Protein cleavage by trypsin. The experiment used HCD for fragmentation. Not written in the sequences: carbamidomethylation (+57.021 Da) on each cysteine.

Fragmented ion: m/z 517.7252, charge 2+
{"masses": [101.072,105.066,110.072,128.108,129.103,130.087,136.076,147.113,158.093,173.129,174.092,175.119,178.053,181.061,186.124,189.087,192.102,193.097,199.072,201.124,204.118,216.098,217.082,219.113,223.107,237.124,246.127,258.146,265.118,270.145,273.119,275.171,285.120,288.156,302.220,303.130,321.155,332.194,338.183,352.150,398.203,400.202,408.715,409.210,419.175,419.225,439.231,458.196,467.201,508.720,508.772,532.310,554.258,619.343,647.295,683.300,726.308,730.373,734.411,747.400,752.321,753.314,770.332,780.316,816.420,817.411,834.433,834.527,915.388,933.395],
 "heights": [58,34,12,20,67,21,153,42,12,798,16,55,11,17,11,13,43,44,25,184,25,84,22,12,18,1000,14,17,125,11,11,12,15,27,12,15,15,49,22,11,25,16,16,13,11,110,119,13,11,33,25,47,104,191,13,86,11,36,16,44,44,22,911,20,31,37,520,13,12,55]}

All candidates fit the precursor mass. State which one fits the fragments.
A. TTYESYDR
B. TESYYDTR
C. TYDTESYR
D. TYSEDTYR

Answer: D

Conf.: firm, 99%
Fragment ions:
  175.12 y1
  338.18 y2
  439.23 y3
  554.26 y4
  683.30 y5
  770.33 y6
  933.40 y7
  467.20 y7^2
  265.12 b2
  352.15 b3
  158.09 y1-NH3
  321.16 y2-NH3
  752.32 y6-H2O
  915.39 y7-H2O
  458.20 y7-H2O^2
  237.12 a2
  508.72 precursor-H2O^2
  189.09 internal SE-CO
  199.07 internal SE-H2O
  217.08 internal SE
  136.08 Y immonium
Probable co-eluting peptide: SISQSISGQK, charge 2, m/z 517.78; its peaks: y1 147.11, b2 201.12, y2 275.17, b3 288.16, y3 332.19, y4 419.23, y5 532.31, y6 619.34, y7 747.40, y8 834.43